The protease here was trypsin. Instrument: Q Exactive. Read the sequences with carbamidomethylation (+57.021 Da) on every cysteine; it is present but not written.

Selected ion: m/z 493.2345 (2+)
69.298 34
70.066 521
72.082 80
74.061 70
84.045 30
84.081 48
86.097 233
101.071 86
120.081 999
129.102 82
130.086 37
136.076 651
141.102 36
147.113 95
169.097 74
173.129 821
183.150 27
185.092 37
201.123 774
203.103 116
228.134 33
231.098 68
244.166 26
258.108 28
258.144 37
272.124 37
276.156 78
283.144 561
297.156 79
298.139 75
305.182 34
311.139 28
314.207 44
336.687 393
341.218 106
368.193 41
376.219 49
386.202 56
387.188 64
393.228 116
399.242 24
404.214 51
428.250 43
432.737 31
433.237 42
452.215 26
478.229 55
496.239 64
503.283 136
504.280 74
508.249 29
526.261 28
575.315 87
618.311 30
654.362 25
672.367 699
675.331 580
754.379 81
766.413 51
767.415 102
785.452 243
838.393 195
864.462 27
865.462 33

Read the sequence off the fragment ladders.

For the precursor at m/z 493.2345 in charge state 2+, the neutral mass is 984.454 Da.

y series, read from the C-terminus, starting from water plus a proton (19.018):
y1 147.113: +128.095 = K
y2 276.156: +129.043 = E
y3 404.214: +128.058 = Q
y4 503.283: +99.069 = V
y5 618.311: +115.028 = D
y6 675.331: +57.020 = G
y7 838.393: +163.062 = Y
Step from the final y ion to the whole peptide (MH+): 147.07 = F

The peptide FYGDVQEK is the match, with a theoretical mass of 984.455 Da.

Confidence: 99%
Identified fragments:
72.08: imm. V
84.05: imm. E-18
84.08: imm. K-17
101.07: imm. Q
120.08: imm. F
129.10: y1-18
130.09: y1-17
136.08: imm. Y
147.11: y1
258.14: y2-18
272.12: internal GDV
276.16: y2
283.14: a2
311.14: b2
386.20: y3-18
387.19: y3-17
404.21: y3
503.28: y4
618.31: y5
675.33: y6
838.39: y7
Likely also present: TVLPAQASAK, charge 2, m/z 493.29; its peaks: b2 201.12, y3 305.18, b3 314.21, y4 376.22, y5 504.28, y6 575.32, y7 672.37, y8 785.45